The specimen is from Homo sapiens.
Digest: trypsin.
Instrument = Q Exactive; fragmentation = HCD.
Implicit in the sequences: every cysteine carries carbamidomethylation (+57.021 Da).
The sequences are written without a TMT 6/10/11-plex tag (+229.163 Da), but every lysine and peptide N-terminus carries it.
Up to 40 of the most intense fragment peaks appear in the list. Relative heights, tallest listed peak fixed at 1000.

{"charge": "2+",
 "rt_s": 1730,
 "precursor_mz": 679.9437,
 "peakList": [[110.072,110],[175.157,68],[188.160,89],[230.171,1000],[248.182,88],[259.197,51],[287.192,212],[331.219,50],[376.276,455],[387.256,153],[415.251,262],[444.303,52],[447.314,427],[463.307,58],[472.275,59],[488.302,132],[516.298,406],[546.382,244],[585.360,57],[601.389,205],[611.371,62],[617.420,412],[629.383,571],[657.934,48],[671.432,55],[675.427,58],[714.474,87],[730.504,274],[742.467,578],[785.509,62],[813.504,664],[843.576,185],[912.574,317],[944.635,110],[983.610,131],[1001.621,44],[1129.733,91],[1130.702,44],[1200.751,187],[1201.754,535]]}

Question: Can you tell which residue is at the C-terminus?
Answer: Lysine, i.e. K.

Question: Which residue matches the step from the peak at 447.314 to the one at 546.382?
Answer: For a gap of 99.068, the match is valine (V), with residue mass 99.068.

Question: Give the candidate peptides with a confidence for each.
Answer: GQTLLAVAK 99%

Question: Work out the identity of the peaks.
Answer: 376.28 (y1), 447.31 (y2), 546.38 (y3), 617.42 (y4), 730.50 (y5), 944.64 (y7), 287.19 (b1), 415.25 (b2), 516.30 (b3), 629.38 (b4), 742.47 (b5), 813.50 (b6), 912.57 (b7), 983.61 (b8), 611.37 (b4-H2O), 259.20 (a1), 387.26 (a2), 488.30 (a3), 601.39 (a4), 714.47 (a5), 785.51 (a6), 671.43 (parent-NH3++), 230.17 (cleaved tag)

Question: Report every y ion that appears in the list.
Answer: y1, y2, y3, y4, y5 and y7.

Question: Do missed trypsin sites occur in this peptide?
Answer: The peptide contains none.

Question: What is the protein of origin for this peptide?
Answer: Leucine-rich alpha-2-glycoprotein (LRG1, P02750), residues 337 to 345.

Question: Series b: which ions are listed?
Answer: b1, b2, b3, b4, b5, b6, b7 and b8.